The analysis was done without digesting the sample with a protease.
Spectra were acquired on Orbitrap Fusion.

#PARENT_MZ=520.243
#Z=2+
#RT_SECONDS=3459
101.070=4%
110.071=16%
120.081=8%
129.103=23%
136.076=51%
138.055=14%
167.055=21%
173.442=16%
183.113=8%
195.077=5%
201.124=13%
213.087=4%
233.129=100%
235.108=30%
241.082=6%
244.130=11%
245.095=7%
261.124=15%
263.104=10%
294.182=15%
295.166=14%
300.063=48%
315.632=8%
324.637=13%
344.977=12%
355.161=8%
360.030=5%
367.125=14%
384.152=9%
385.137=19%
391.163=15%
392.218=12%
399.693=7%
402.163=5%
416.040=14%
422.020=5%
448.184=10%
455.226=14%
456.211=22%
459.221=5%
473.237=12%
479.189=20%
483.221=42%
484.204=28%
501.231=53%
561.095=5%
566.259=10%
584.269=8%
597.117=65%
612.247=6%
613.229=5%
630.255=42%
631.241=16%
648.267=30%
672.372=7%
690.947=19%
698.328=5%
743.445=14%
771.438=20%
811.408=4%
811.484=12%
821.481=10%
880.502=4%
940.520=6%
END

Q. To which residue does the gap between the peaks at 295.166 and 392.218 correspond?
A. Difference 97.052, in line with proline (P) (residue mass 97.053).

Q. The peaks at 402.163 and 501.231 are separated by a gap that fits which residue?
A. The distance between the peaks is 99.068, which fits the residue mass of valine (V), 99.068.

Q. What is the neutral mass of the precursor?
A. First m/z − 1.00728, then × 2: 1038.471 Da.

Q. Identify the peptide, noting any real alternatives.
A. QESGVM(ox)PYL, very strong, 99%

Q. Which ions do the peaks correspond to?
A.
ion	m/z
a1	101.07
imm Y	136.08
b2-NH3	241.08
internal-SGV	244.13
y2	295.17
b4-H2O	384.15
b4-NH3	385.14
internal-SGVM(ox)	391.16
y3	392.22
b4	402.16
a5	473.24
b5-H2O	483.22
b5-NH3	484.20
b5	501.23
b6-CH4SO	584.27
b6-H2O	630.26
b6-NH3	631.24
b6	648.27

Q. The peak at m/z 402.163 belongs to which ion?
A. At m/z 402.163 the ion is b4, which denotes the first 4 residues (QESG), charge 1+.

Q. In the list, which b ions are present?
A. b4, b5 and b6.

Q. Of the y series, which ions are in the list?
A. y2 and y3.

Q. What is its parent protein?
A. Cytoplasmic aconitate hydratase (ACO1, P21399), residues 483 to 491.